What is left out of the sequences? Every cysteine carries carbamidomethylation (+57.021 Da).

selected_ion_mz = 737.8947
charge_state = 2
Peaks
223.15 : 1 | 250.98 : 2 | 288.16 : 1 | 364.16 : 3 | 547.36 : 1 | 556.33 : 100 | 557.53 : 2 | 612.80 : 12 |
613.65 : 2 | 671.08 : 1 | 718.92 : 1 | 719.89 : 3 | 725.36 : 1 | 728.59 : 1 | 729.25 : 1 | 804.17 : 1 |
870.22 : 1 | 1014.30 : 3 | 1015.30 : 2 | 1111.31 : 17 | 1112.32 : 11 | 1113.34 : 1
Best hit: SYLPPLTDEQIAK [85%]; something else [15%]
Modifications: none
Elemental formula: C67H107N15O22
Calculated mass: 1473.7715 Da
Precursor mass error: +2.3 ppm
Cleavages seen: 4 of 12
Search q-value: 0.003
Protein: Ribulose bisphosphate carboxylase small subunit, chloroplastic (RBCS, A0A8T2U4L6)
Protein positions: 74-86
Neutral mass: 1473.775 Da
Peptide ends: one end was not made by the enzyme
Order not shown by the fragments: S1-Y2, P5-L6, T7-K13
Peaks accounted for:
b2+ 250.98
b3+ 364.16
y10++ 556.33
y11++ 612.80
b6+ 671.08
y9+ 1014.30
y9+ isotope 1015.30
y10+ 1111.31
y10+ isotope 1112.32

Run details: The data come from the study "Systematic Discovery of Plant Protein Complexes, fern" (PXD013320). The sample comes from Ceratopteris richardii. The sample: run type: fraction series; material: frond extract; extract: native extract, size exclusion chromatography. enzyme=trypsin. These spectra were measured on Orbitrap Fusion. Expect fragment mass errors of up to 0.5 m/z.